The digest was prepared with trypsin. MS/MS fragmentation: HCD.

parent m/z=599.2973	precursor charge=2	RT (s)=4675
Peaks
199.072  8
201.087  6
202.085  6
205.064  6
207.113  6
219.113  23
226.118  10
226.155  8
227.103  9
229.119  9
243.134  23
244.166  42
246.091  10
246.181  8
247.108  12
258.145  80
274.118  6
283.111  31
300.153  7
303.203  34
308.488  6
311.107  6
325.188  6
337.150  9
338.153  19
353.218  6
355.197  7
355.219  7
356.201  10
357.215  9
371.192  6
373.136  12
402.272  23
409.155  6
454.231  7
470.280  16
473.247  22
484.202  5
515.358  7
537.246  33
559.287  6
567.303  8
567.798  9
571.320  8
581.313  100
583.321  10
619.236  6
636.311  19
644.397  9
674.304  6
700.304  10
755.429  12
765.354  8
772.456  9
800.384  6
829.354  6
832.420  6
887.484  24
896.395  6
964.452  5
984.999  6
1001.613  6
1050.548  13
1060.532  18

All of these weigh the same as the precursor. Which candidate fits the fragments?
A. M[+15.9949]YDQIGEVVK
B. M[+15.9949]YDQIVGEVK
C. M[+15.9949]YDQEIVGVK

Select C (M[+15.9949]YDQEIVGVK).

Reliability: confident
Assigned peaks: y2 at 246.181, b2-CH4SO at 247.108, a2 at 283.111, y3 at 303.203, b2 at 311.107, y4 at 402.272, y5 at 515.358, b5-CH4SO at 619.236, y6 at 644.397, y7-NH3 at 755.429, y7 at 772.456, y8 at 887.484, y9 at 1050.548